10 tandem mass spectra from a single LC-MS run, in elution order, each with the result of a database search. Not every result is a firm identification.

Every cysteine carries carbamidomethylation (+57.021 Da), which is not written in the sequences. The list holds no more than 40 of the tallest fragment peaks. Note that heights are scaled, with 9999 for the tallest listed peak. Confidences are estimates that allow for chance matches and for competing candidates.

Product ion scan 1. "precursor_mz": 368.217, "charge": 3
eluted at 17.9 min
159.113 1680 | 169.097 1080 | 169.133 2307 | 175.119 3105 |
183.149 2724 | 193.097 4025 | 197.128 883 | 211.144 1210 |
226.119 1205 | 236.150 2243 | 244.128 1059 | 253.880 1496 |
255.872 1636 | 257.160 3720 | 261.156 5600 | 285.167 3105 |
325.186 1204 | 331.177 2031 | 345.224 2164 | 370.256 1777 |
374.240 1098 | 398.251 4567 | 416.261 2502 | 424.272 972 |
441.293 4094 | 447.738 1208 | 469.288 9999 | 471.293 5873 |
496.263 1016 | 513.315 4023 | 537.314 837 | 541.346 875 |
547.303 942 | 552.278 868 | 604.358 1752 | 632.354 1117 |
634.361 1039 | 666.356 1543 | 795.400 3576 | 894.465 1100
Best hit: not identified
Measured neutral mass: 1101.629 Da

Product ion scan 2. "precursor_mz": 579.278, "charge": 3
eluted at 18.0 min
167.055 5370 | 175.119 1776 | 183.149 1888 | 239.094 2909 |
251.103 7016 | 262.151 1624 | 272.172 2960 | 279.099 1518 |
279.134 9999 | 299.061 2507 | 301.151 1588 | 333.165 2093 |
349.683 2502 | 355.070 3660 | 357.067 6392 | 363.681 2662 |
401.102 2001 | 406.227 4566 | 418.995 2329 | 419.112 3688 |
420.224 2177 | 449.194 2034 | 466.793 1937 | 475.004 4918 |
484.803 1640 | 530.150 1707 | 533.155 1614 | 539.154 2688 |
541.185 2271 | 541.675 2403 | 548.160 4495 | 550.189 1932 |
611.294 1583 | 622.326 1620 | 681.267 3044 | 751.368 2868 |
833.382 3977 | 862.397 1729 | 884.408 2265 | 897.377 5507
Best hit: HAEKYPIPSTM(ox)CTGK
Match probability: 0.60
Alternative assignments: nothing close
Measured neutral mass: 1734.812 Da
Peak labels: y8+ (897.377) | y8-CH4SO+ (833.382) | b6++ (363.681) | b7++ (420.224) | y8++ (449.194) | b5-H2O+ (611.294)

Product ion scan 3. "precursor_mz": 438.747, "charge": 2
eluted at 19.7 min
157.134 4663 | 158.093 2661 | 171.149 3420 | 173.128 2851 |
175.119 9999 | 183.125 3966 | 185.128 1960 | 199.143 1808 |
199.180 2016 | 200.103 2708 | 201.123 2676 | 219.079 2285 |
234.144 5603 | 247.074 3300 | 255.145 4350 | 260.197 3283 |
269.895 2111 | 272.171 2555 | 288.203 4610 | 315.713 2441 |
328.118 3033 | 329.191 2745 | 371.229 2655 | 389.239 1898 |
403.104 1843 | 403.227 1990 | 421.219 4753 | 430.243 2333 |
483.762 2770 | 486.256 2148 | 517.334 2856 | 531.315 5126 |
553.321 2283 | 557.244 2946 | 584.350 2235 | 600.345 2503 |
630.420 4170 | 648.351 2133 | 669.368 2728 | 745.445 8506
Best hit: MDLKELK
Match probability: 0.85
Alternative assignments: nothing close
Formula: C38H69N9O12S
Theoretical neutral mass: 875.4786 Da
Bond coverage: 5 of 6
Measured neutral mass: 875.479 Da
Peak labels: y6+ (745.445) | y5+ (630.420) | b2+ (247.074) | y2+ (260.197) | y4+ (517.334) | y3-H2O+ (371.229) | y5++ (315.713) | a2+ (219.079) | int. DLKE (486.256) | y3+ (389.239)

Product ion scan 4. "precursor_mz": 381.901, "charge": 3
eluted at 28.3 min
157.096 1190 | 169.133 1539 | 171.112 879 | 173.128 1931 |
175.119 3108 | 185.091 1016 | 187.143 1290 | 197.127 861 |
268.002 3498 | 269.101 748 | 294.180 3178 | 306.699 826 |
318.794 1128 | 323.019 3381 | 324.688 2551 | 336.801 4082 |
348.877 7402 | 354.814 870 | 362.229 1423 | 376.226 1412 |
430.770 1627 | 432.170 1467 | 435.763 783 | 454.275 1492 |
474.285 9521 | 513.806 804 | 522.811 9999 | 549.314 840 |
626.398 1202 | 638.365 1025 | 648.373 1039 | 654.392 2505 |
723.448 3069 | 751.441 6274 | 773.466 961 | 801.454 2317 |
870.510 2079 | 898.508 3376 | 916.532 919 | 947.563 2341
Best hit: VPSIRPSLFK
Match probability: 0.80
Alternative assignments: nothing close
Measured neutral mass: 1142.681 Da
Peak labels: y9++ (522.811) | y8++ (474.285) | y9+++ (348.877) | y2+ (294.180) | y8+ (947.563) | y7++ (430.770) | a2+ (169.133) | int. PSIR (454.275) | prec-NH3+++ (376.226) | b2+ (197.127) | y9-H2O++ (513.806)

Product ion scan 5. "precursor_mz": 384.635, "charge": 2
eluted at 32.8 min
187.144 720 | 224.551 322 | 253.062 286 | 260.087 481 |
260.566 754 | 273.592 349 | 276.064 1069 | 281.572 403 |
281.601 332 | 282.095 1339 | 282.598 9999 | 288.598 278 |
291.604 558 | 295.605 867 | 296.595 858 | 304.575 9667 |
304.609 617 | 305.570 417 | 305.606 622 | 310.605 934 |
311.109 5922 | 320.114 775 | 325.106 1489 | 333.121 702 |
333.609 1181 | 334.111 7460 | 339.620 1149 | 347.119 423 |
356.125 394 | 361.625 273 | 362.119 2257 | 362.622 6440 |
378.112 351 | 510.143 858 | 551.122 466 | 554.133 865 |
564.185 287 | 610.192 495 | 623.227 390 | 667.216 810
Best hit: no confident match
Measured neutral mass: 767.255 Da

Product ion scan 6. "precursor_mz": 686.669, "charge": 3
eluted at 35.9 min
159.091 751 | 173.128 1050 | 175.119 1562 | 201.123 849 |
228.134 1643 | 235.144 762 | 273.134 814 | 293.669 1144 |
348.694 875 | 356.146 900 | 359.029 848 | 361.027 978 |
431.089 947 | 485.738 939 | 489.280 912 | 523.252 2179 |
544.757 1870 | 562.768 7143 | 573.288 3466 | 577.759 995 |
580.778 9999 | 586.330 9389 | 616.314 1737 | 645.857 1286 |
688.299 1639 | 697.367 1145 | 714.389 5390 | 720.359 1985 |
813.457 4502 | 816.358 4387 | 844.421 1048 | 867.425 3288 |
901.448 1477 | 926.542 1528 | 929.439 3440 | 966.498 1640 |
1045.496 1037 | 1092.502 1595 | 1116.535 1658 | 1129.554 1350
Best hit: RNNSSEQIYVFFPEEAK
Match probability: 0.90
Alternative assignments: nothing close
Formula: C92H136N24O30
Theoretical neutral mass: 2056.9854 Da
Bond coverage: 7 of 16
Measured neutral mass: 2056.985 Da
Peak labels: b7+ (816.358) | y5+ (573.288) | b8+ (929.439) | y7+ (867.425) | y6+ (720.359) | y8+ (966.498) | b6+ (688.299) | b9+ (1092.502) | a8+ (901.448) | y9+ (1129.554) | int. PEE (356.146) | y2-NH3+ (201.123)

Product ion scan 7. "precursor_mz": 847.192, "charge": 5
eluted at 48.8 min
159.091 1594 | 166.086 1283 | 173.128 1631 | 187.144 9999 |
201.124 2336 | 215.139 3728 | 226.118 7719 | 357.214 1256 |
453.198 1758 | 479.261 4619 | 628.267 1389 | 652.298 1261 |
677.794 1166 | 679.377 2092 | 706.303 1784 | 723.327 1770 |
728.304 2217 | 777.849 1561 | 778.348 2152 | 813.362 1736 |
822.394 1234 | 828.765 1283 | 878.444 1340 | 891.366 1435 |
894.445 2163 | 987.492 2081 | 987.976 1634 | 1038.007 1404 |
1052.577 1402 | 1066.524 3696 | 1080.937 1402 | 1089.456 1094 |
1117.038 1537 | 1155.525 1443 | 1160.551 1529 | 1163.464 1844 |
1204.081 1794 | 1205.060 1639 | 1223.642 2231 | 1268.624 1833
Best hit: no peptide assigned
Measured neutral mass: 4230.924 Da

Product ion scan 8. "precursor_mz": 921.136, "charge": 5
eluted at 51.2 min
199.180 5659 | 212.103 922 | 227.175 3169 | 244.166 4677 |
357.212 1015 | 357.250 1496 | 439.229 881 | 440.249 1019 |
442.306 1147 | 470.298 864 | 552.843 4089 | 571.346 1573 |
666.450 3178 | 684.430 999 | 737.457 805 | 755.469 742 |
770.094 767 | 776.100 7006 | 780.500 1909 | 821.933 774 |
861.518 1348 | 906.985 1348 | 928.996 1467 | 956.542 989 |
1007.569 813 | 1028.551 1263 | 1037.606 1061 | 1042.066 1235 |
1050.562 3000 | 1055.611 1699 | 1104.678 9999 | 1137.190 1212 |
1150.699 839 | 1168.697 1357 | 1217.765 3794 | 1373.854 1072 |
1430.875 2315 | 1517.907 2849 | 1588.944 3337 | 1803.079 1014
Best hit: no confident match
Measured neutral mass: 4600.644 Da

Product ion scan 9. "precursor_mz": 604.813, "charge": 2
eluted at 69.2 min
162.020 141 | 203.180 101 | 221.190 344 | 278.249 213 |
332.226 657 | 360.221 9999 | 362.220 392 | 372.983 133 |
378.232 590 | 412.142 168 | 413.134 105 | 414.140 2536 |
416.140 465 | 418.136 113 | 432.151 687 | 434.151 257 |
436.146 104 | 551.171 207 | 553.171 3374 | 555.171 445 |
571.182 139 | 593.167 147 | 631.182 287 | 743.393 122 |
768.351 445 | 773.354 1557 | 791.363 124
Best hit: no reliable match
Measured neutral mass: 1207.611 Da

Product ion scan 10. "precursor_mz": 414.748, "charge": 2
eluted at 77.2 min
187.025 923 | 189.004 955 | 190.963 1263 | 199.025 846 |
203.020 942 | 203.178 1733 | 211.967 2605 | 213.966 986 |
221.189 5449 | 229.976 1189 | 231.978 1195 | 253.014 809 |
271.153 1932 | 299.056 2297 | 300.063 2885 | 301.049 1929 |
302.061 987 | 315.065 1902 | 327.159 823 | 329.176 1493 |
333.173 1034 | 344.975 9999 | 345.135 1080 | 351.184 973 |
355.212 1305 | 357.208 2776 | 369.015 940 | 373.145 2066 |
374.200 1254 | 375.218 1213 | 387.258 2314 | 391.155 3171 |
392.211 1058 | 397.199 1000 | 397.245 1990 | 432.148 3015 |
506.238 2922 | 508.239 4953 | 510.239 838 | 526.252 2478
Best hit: unassigned
Measured neutral mass: 827.481 Da

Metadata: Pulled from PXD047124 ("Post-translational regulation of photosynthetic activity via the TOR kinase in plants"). Organism(s): Nicotiana benthamiana. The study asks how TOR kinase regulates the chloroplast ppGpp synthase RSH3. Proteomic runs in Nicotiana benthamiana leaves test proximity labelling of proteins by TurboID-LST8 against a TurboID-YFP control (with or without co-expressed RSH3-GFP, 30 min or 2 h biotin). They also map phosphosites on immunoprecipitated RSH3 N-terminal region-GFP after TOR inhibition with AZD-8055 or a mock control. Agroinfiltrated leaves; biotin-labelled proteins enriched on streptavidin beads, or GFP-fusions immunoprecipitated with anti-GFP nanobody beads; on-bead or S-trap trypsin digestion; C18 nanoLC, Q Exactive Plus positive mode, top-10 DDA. Sample details: material: leaf; treatment: AZD-8055 (TOR inhibitor); dose: 10 µM. Enzyme: trypsin. Fragmentation technique: HCD.